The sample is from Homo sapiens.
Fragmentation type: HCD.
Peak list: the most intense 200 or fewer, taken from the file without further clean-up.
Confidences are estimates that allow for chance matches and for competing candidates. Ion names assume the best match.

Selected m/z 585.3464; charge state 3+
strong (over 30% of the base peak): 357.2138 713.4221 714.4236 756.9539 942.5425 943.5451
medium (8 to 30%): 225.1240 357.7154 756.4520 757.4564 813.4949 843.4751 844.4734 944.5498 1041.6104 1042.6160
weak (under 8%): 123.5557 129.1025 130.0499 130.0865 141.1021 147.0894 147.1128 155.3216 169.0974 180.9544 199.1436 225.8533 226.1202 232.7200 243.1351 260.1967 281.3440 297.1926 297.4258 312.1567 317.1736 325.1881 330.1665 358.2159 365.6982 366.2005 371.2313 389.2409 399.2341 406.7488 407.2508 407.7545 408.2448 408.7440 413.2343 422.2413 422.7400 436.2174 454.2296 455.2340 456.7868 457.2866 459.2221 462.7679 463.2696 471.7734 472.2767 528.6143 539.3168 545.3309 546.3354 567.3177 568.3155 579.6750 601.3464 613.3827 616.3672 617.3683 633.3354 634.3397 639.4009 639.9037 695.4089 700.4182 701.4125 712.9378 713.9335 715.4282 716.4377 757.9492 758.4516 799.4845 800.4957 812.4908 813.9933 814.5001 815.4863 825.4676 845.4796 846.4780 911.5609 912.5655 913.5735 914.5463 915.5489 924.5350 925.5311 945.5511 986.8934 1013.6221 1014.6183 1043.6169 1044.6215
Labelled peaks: {"147.1128": "y(1) +K", "260.1967": "y(2) +L", "389.2409": "y(3) +E", "545.3309": "y(5) +GV", "616.3672": "y(6) +A", "713.4221": "y(7) +P", "357.2138": "y(7)^2", "812.4908": "y(8) +V", "406.7488": "y(8)^2", "911.5609": "y(9) +V", "639.4009": "y(12)^2 +RPI", "712.9378": "y(13)^2 +F", "756.4520": "y(14)^2 +S", "130.0499": "b(1) +[+42.0106]-S", "243.1351": "b(2) +L", "330.1665": "b(3) +S", "633.3354": "b(5) +FR", "317.1736": "b(5)^2", "365.6982": "b(6)^2 +P", "843.4751": "b(7) +I", "422.2413": "b(7)^2", "942.5425": "b(8) +V", "471.7734": "b(8)^2", "1041.6104": "b(9) +V", "129.1025": "y(1)-18", "130.0865": "y(1)-17", "371.2313": "y(3)-18", "695.4089": "y(7)-18", "225.1240": "b(2)-18", "312.1567": "b(3)-18", "459.2221": "b(4)-18", "825.4676": "b(7)-18", "413.2343": "b(7)-18^2", "924.5350": "b(8)-18", "462.7679": "b(8)-18^2", "914.5463": "a(8)", "1013.6221": "a(9)", "579.6750": "parent-17^3", "141.1021": "int PA-28", "169.0974": "int PA", "199.1436": "int VV", "226.1202": "int PAG", "325.1881": "int VPAG", "454.2296": "int PAGVE", "567.3177": "int PAGVEL", "357.7154": "y(7)^2 isotope", "358.2159": "y(7)^2 2nd isotope", "366.2005": "b(6)^2 isotope", "407.2508": "y(8)^2 isotope", "407.7545": "y(8)^2 2nd isotope", "422.7400": "b(7)^2 isotope", "455.2340": "int PAGVE isotope", "463.2696": "b(8)-18^2 isotope", "472.2767": "b(8)^2 isotope", "546.3354": "y(5) isotope", "617.3683": "y(6) isotope", "634.3397": "b(5) isotope", "639.9037": "y(12)^2 isotope", "714.4236": "y(7) isotope", "715.4282": "y(7) 2nd isotope", "716.4377": "y(7) 3rd isotope", "756.9539": "y(14)^2 isotope", "757.4564": "y(14)^2 2nd isotope", "844.4734": "b(7) isotope", "845.4796": "b(7) 2nd isotope", "846.4780": "b(7) 3rd isotope", "915.5489": "a(8) isotope", "925.5311": "b(8)-18 isotope", "943.5451": "b(8) isotope", "944.5498": "b(8) 2nd isotope", "945.5511": "b(8) 3rd isotope", "1014.6183": "a(9) isotope", "1042.6160": "b(9) isotope", "1043.6169": "b(9) 2nd isotope", "1044.6215": "b(9) 3rd isotope"}
Call: [+42.0106]-SLSFRPIVVPAGVELK, high, 99%
Modifications: acetylation on the N-terminus
Monoisotopic mass: 1753.0138 Da
Error: +2.0 ppm
Source protein: NAD kinase (NADK, O95544)
Protein's organism: Homo sapiens
Precursor neutral mass: 1753.017 Da
Order not fixed by the main ion series: G12-V13